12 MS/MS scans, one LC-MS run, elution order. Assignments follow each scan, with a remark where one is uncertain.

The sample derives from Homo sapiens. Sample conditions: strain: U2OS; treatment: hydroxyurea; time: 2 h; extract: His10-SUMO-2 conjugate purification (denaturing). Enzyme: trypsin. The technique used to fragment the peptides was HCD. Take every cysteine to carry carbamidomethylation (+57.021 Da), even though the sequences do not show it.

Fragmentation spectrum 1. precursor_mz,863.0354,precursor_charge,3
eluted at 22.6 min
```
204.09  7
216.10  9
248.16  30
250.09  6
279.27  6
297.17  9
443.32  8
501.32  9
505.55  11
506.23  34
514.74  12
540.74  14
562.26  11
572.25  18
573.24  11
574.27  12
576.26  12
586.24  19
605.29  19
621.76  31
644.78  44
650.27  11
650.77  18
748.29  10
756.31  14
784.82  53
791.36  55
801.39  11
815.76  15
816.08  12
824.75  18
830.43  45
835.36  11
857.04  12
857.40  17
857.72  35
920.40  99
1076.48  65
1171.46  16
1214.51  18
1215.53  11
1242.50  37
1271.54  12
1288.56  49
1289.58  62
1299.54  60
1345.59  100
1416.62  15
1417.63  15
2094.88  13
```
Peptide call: NTMARHADNCAGPDGVEGENGGETK (99%)
Matched intensity: 67%
Taxon: Homo sapiens
Residues the ladder does not order: N1-T2, M3-R5, H6-N9, P13-D14, G18-E19, N20-E23, T24-K25
Labelled peaks: b2 = 216.10; y2 = 248.16; b9^2+ = 506.23; b5 = 574.27; b10^2+ = 586.24; y6 = 605.29; b11^2+ = 621.76; y13^2+ = 644.78; b12^2+ = 650.27; b14^2+ = 756.31; b15^2+ = 784.82; y8 = 791.36; precursor-H2O^3+ = 857.04; y9 = 920.40; y11 = 1076.48; b10 = 1171.46; a11 = 1214.51; b11 = 1242.50; y13-NH3 = 1271.54; y13 = 1288.56; b12 = 1299.54; y14 = 1345.59; y15 = 1416.62; y15 iso1 = 1417.63

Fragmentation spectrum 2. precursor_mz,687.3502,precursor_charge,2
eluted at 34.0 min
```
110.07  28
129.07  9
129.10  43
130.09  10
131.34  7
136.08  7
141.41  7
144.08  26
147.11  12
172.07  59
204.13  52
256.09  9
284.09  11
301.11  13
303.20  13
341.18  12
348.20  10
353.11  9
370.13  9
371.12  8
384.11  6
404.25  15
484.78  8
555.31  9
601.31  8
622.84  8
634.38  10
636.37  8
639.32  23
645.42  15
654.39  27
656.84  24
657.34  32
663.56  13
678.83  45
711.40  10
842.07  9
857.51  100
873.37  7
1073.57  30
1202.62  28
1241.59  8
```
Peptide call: [Carbamyl]-QESEPDKLTVGK (99%)
Matched intensity: 68%
Taxon: Homo sapiens
Residues the ladder does not order: S3-E4, P5-D6, K7-L8
Labelled peaks: y1-H2O = 129.10; y1-NH3 = 130.09; a1 = 144.08; y1 = 147.11; b1 = 172.07; y2 = 204.13; b2-NH3 = 284.09; b2 = 301.11; y3 = 303.20; int PDK = 341.18; b3-H2O = 370.13; b3-NH3 = 371.12; y4 = 404.25; y9-H2O^2+ = 484.78; int PDKLT = 555.31; y6 = 645.42; int PDKLTV = 654.39; precursor-NH3^2+ = 678.83; y8 = 857.51; y10 = 1073.57; y11 = 1202.62

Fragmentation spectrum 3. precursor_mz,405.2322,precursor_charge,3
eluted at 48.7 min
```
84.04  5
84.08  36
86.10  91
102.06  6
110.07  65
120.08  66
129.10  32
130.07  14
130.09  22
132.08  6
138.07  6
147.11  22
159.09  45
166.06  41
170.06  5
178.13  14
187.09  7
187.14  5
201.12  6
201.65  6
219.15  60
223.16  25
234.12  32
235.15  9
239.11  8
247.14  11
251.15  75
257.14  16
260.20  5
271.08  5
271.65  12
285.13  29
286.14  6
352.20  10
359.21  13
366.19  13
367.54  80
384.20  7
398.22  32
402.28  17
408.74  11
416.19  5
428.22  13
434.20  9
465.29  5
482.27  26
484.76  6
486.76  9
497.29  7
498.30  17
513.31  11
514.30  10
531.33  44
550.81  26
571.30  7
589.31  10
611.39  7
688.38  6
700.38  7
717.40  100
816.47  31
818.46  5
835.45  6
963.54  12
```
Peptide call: LHFVWERVK (99%)
Matched intensity: 78%
Taxon: Homo sapiens
Residues the ladder does not order: none
Labelled peaks: immonium E-H2O = 84.04; immonium K-NH3 = 84.08; immonium L/I = 86.10; immonium E = 102.06; immonium H = 110.07; immonium F = 120.08; y1-H2O = 129.10; y1-NH3 = 130.09; y1 = 147.11; immonium W = 159.09; y3^2+ = 201.65; int FV-CO = 219.15; a2 = 223.16; int FV = 247.14; b2 = 251.15; int HF-CO = 257.14; int HF = 285.13; y5^2+ = 359.21; y8^3+ = 367.54; int HFV = 384.20; b3 = 398.22; y3 = 402.28; y6^2+ = 408.74; y7^2+ = 482.27; b7^2+ = 484.76; b4 = 497.29; y4-H2O = 513.31; y4-NH3 = 514.30; y4 = 531.33; y8^2+ = 550.81; int VWER = 571.30; y5-NH3 = 700.38; y5 = 717.40; y6 = 816.47; y7 = 963.54

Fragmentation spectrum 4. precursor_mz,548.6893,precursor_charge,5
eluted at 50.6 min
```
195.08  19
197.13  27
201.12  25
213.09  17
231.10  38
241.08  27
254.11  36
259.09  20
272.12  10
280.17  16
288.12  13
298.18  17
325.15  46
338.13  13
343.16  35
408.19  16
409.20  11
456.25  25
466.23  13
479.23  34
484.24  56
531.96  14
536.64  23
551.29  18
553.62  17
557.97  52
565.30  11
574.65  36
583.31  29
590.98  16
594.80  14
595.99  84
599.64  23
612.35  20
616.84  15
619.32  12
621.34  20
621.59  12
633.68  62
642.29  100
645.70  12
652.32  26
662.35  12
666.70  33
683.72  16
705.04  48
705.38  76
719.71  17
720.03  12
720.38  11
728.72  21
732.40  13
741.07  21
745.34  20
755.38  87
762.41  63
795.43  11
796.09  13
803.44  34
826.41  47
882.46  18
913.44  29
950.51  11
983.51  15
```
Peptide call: EEPVTADVINPM[Oxidation]ALRQREELREK (90%)
Matched intensity: 39%
Taxon: Homo sapiens
Residues the ladder does not order: P11-K23
Labelled peaks: a2 = 231.10; b2-H2O = 241.08; b2 = 259.09; int PVT-H2O = 280.17; int TAD = 288.12; int PVT = 298.18; b3-H2O = 338.13; int PVTAD = 484.24; y13^3+ = 557.97; int PVTADV = 583.31; y14^3+ = 595.99; y15^3+ = 633.68; y16^3+ = 666.70; y17^3+ = 705.04; y17^3+ iso1 = 705.38; y18^3+ = 728.72; y19^3+ = 762.41; y20^3+ = 795.43

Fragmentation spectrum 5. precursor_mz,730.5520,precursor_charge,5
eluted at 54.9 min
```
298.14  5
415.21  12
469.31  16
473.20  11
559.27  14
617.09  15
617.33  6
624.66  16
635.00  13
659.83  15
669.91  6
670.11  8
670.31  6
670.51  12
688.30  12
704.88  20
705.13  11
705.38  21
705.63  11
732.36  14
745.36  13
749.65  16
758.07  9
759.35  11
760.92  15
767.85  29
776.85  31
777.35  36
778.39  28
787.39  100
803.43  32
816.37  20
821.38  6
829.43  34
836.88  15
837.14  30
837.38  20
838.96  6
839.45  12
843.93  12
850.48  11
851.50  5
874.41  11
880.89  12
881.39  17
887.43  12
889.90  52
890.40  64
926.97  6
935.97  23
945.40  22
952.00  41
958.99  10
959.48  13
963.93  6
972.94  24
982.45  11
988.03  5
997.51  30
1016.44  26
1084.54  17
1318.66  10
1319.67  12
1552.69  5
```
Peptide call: EGPVGPHRMQN[Deamidated]GFGSPEPSLPGTPHSPAPPSGGTWK (80%); EGPVGPHRMQ[Deamidated]NGFGSPEPSLPGTPHSPAPPSGGTWK (5%)
These differ only in where the modification sits.
Taxon: Homo sapiens
Labelled peaks (first sequence): y8^2+ = 415.21; y13^2+ = 659.83; y7 = 732.36; b15-H2O^2+ = 767.85; b15^2+ = 776.85; b15^2+ iso1 = 777.35; y16-H2O^2+ = 778.39; y16^2+ = 787.39; b16-H2O^2+ = 816.37; y8 = 829.43; y17^2+ = 843.93; b17-H2O^2+ = 880.89; b17-NH3^2+ = 881.39; b17^2+ = 889.90; b17^2+ iso1 = 890.40; y19-H2O^2+ = 926.97; b19-H2O^2+ = 972.94; y10 = 997.51; y11 = 1084.54; y13 = 1318.66; y13 iso1 = 1319.67; b15 = 1552.69

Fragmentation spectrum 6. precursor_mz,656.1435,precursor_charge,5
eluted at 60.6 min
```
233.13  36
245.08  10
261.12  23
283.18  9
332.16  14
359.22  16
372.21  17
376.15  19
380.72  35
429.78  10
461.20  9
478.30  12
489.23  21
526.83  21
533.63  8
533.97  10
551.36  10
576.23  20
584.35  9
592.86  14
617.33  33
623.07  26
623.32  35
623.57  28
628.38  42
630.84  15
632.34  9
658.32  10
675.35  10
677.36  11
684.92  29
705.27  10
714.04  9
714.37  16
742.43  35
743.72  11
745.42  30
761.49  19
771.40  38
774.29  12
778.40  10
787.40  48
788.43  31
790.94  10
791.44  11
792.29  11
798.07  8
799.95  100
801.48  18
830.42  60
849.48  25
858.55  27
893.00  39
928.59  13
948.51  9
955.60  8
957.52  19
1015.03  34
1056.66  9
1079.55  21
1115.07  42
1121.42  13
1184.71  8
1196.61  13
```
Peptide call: [Carbamyl]-KKPDYLPYAEDESVDDLAQQKPRSILSK (99%)
Matched intensity: 63%
Taxon: Homo sapiens
Residues the ladder does not order: K1-Y5, K21-K28
Labelled peaks: int PY-CO = 233.13; int ED = 245.08; int PY = 261.12; b2-NH3 = 283.18; int PYA = 332.16; int PDY = 376.15; int PYAE = 461.20; int PDYL = 489.23; y14^3+ = 533.63; y14^3+ iso1 = 533.97; int PYAED = 576.23; y10-NH3^2+ = 584.35; y10^2+ = 592.86; y11^2+ = 628.38; b5-NH3 = 658.32; b5 = 675.35; y12^2+ = 684.92; int PYAEDE = 705.27; y13^2+ = 742.43; y20^3+ = 743.72; b6-NH3 = 771.40; b6 = 788.43; y14-H2O^2+ = 790.94; y14-H2O^2+ iso1 = 791.44; y21^3+ = 798.07; y14^2+ = 799.95; y22^3+ = 830.42; y15^2+ = 849.48; y16^2+ = 893.00; y8 = 928.59; y17-H2O^2+ = 948.51; y17^2+ = 957.52; y18^2+ = 1015.03; y9 = 1056.66; y19^2+ = 1079.55; y20^2+ = 1115.07; y10 = 1184.71; y21^2+ = 1196.61

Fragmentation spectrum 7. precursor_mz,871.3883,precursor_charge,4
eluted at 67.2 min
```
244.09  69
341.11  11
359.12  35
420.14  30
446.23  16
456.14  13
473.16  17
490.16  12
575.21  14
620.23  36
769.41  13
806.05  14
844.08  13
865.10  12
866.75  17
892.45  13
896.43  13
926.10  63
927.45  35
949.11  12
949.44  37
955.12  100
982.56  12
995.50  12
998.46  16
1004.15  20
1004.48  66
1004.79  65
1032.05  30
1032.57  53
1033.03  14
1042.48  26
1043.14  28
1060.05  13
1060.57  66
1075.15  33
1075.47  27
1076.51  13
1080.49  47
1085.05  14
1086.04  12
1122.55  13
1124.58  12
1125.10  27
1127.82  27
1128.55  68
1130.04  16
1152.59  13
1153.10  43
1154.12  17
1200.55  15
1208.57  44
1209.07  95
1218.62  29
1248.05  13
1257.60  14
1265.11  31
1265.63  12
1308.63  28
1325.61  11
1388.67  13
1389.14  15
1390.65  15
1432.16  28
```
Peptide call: NEDNFSCSLCSYTFAYRTQLERHMTSHK (90%)
Matched intensity: 46%
Taxon: Homo sapiens
Residues the ladder does not order: N1-E2, Y12-K28
Labelled peaks: b2 = 244.09; b3-H2O = 341.11; b3 = 359.12; b4-NH3 = 456.14; b4 = 473.16; b5 = 620.23; y19^3+ = 806.05; y22^3+ = 926.10; y23^3+ = 955.12; y24^3+ = 1004.15; y24^3+ iso1 = 1004.48; y17-NH3^2+ = 1076.51; y26^3+ = 1080.49; y17^2+ = 1085.05; y18^2+ = 1128.55; y19^2+ = 1208.57; y19^2+ iso1 = 1209.07; y20^2+ = 1265.11; y21^2+ = 1308.63; y23^2+ = 1432.16

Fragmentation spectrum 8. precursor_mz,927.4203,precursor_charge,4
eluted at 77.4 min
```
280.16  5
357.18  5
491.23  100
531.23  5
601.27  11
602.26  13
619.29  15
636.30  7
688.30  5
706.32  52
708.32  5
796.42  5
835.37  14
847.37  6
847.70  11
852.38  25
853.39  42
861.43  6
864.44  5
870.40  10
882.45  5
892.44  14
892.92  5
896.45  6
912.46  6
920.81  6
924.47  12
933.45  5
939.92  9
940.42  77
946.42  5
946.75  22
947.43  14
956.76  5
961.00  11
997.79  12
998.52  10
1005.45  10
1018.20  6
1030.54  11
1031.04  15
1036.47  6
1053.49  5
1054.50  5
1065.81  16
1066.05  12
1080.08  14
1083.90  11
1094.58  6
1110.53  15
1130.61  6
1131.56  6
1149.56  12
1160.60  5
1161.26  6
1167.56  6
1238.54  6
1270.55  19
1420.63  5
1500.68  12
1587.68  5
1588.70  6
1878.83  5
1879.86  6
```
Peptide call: SSSLNFSFPSLPTM[Oxidation]GQMPGHSSDTSGLSFSQPSCK (70%); SSSLNFSFPSLPTMGQM[Oxidation]PGHSSDTSGLSFSQPSCK (20%)
These differ only in where the modification sits.
Taxon: Homo sapiens
Labelled peaks (first sequence): b4-H2O = 357.18; y4 = 491.23; y5-H2O = 601.27; y5-NH3 = 602.26; y5 = 619.29; b6 = 636.30; y6-H2O = 688.30; y6 = 706.32; y7-H2O = 835.37; y24^3+ = 847.37; y24^3+ iso1 = 847.70; b8-H2O = 852.38; y7 = 853.39; b8 = 870.40; y18^2+ = 939.92; y8 = 940.42; y27^3+ = 946.42; y19^2+ = 1005.45; b10-H2O = 1036.47; y9 = 1053.49; b10 = 1054.50; y10 = 1110.53; b11-H2O = 1149.56; b11 = 1167.56; y24-CH4SO^2+ = 1238.54; y24^2+ = 1270.55; y14 = 1500.68; y15 = 1587.68; y18 = 1878.83

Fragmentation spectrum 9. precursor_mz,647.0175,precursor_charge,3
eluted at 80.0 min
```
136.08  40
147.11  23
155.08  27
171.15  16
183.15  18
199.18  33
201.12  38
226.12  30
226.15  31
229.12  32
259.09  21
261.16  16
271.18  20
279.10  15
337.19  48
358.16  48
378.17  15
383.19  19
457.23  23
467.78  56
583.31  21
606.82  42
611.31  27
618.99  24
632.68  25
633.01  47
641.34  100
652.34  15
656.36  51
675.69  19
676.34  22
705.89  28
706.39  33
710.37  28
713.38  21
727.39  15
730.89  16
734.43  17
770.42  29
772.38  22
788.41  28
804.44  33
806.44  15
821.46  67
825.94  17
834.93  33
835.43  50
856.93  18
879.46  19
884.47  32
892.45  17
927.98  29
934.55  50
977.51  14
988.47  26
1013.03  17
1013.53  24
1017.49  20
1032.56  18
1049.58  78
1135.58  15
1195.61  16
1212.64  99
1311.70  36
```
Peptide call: [Carbamyl]-KVEEVVYDLSIRGFNK (99%)
Matched intensity: 65%
Taxon: Homo sapiens
Residues the ladder does not order: I11-F14
Labelled peaks: immonium Y = 136.08; y1 = 147.11; int LS = 201.12; int VE = 229.12; int EE = 259.09; y2 = 261.16; b2 = 271.18; int YD = 279.10; int VEE = 358.16; int VYD = 378.17; b3-NH3 = 383.19; int VEEV = 457.23; y8^2+ = 467.78; y10^2+ = 606.82; b5-NH3 = 611.31; precursor-NH3^3+ = 641.34; y11^2+ = 656.36; y12^2+ = 705.89; b6-NH3 = 710.37; b6 = 727.39; y6 = 734.43; y13^2+ = 770.42; y7-NH3 = 804.44; y7 = 821.46; y14-H2O^2+ = 825.94; y14^2+ = 834.93; y14^2+ iso1 = 835.43; y15^2+ = 884.47; y8 = 934.55; b8-NH3 = 988.47; y9-NH3 = 1032.56; y9 = 1049.58; y10-NH3 = 1195.61; y10 = 1212.64; y11 = 1311.70

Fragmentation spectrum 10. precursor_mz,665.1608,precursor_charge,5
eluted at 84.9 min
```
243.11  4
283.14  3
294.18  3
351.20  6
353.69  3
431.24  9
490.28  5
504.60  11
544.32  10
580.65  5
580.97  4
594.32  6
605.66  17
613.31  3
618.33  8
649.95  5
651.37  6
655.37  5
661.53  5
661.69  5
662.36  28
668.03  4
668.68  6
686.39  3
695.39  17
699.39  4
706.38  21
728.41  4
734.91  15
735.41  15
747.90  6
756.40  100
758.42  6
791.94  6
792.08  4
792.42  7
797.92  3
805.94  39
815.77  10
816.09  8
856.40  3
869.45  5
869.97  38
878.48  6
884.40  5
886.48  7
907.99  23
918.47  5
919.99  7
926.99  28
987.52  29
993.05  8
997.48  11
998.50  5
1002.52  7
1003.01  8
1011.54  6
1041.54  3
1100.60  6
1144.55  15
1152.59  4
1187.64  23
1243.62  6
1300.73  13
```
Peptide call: HRELYLRVELSDVQNPAISITENVLHFK picked at isotope +1 (90%)
Matched intensity: 57%
Taxon: Homo sapiens
Residues the ladder does not order: H1-L10, S11-D12, E22-V24, F27-K28
Labelled peaks: int QN = 243.11; int NPA = 283.14; y2 = 294.18; y3 = 431.24; y13^3+ = 490.28; b12^3+ = 504.60; y4 = 544.32; y10^2+ = 594.32; b15^3+ = 618.33; b10^2+ = 655.37; y12^2+ = 686.39; y13^2+ = 734.91; y13^2+ iso1 = 735.41; b12^2+ = 756.40; y14^2+ = 791.94; b13^2+ = 805.94; y7-NH3 = 869.45; b14^2+ = 869.97; y7 = 886.48; b15-NH3^2+ = 918.47; b15^2+ = 926.99; y8 = 987.52; b17-NH3^2+ = 1002.52; y9 = 1100.60; y10 = 1187.64; y11 = 1300.73
Probably mixed in: FLMHPEELFVVGLPEGISLRRPNCFGIAK/5 at m/z 666.16, with b7 = 884.40; b8 = 997.48; b9 = 1144.55; b10 = 1243.62

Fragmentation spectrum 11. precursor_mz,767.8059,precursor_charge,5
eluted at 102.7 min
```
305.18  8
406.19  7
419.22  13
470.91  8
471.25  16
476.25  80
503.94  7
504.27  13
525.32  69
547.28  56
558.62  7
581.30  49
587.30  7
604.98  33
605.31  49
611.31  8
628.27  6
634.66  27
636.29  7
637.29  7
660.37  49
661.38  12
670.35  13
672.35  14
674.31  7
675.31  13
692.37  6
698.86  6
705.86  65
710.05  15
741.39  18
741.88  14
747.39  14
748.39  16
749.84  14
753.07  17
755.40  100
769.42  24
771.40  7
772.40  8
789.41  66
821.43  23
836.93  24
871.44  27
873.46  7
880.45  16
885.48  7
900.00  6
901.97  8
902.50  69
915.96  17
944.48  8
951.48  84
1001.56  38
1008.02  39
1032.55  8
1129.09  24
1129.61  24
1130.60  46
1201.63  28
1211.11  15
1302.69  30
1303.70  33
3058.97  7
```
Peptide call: [Carbamyl]-TRTTSHGRVGATAAVYSAAILEYLTAEVLELAGNASK (99%)
Matched intensity: 67%
Taxon: Homo sapiens
Residues the ladder does not order: T1-A13, Y23-L24, A35-K37
Labelled peaks: y3 = 305.18; y4 = 419.22; b14^3+ = 470.91; int EVLE = 471.25; y5 = 476.25; b15^3+ = 503.94; y6 = 547.28; b17^3+ = 587.30; b19^3+ = 634.66; y7 = 660.37; b13^2+ = 670.35; b20^3+ = 672.35; b14^2+ = 705.86; b21^3+ = 710.05; b22^3+ = 753.07; b15^2+ = 755.40; y8-H2O = 771.40; y8 = 789.41; b16^2+ = 836.93; b17-H2O^2+ = 871.44; b17^2+ = 880.45; y17-H2O^2+ = 901.97; y9 = 902.50; b18^2+ = 915.96; b19^2+ = 951.48; y10 = 1001.56; b20^2+ = 1008.02; b22^2+ = 1129.09; y11 = 1130.60; y12 = 1201.63; y13 = 1302.69; y13 iso1 = 1303.70

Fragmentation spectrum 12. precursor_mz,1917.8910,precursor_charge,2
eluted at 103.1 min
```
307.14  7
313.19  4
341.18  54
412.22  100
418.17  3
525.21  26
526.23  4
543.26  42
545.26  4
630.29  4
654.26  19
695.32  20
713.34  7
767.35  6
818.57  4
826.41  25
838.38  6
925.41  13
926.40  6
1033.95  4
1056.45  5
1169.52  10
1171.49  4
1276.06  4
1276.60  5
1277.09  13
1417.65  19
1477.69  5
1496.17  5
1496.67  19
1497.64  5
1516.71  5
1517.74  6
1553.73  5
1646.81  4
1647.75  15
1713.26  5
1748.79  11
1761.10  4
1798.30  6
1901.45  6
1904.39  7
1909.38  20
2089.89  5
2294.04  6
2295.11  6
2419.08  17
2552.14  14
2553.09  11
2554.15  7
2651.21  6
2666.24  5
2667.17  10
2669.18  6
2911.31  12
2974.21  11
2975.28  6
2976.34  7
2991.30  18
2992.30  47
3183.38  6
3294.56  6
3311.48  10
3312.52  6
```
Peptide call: [Acetyl]-AQVAMSTLPVEDEESSESRMVVTFLMSALESMCK (90%)
Matched intensity: 59%
Taxon: Homo sapiens
Residues the ladder does not order: A1-V3, T7-L8, P9-D12, E13-V21, T23-F24, S31-M32, C33-K34
Labelled peaks: y2 = 307.14; a3 = 313.19; b3 = 341.18; b4 = 412.22; y4 = 525.21; b5-NH3 = 526.23; b5 = 543.26; b6 = 630.29; y5 = 654.26; b7-H2O = 713.34; y6 = 767.35; b8-H2O = 826.41; y7 = 838.38; y8 = 925.41; y9 = 1056.45; y10 = 1169.52; y22^2+ = 1276.06; y12 = 1417.65; y26^2+ = 1496.17; y13 = 1516.71; precursor-NH3^2+ = 1909.38; b24 = 2666.24; y26 = 2991.30; y26 iso1 = 2992.30